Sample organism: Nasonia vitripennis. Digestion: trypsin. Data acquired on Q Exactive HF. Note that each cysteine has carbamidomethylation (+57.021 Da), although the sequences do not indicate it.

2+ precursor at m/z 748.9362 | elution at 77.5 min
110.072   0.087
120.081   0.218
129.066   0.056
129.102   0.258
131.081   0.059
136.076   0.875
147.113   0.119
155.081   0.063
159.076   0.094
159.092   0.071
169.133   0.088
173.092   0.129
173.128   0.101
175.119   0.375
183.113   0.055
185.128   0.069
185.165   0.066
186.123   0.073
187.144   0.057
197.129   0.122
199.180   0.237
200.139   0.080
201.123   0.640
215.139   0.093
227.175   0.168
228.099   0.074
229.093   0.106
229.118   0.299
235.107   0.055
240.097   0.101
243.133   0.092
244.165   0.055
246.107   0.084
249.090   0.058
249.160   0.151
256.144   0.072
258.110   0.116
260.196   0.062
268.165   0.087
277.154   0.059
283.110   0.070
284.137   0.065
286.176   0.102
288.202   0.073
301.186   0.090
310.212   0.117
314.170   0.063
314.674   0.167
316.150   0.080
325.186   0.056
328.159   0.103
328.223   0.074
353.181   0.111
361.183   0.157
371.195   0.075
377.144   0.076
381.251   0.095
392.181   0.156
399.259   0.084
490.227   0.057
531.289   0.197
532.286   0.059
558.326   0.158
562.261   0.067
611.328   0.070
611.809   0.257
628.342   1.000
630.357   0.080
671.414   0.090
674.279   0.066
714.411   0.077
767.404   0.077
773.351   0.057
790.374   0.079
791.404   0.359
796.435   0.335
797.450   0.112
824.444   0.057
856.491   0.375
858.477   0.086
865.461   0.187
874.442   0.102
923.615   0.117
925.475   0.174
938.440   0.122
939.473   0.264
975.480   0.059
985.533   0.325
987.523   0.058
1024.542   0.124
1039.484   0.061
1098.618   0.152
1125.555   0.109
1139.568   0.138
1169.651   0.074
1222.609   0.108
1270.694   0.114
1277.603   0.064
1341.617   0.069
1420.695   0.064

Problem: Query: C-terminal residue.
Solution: Lysine (K)

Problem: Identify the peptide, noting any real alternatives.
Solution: LLTALEGQLGSLGPK (confident, 99%)

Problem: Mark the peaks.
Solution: 147.11 y1, 244.17 y2, 301.19 y3, 558.33 y6, 671.41 y7, 856.49 y9, 985.53 y10, 1098.62 y11, 1169.65 y12, 1270.69 y13, 227.18 b2, 328.22 b3, 399.26 b4, 129.10 y1-18, 310.21 b3-18, 381.25 b4-18, 199.18 a2
Probably mixed in: DLYANNVLSGGTTM[Oxidation]YPGIADR, 3+, precursor 748.69. Ions: 175.12 y1, 229.12 b2, 361.18 y3, 392.18 b3, 531.29 y5, 628.34 y6, 790.37 b7, 791.40 y7, 938.44 y8, 1039.48 y9, 1341.62 y13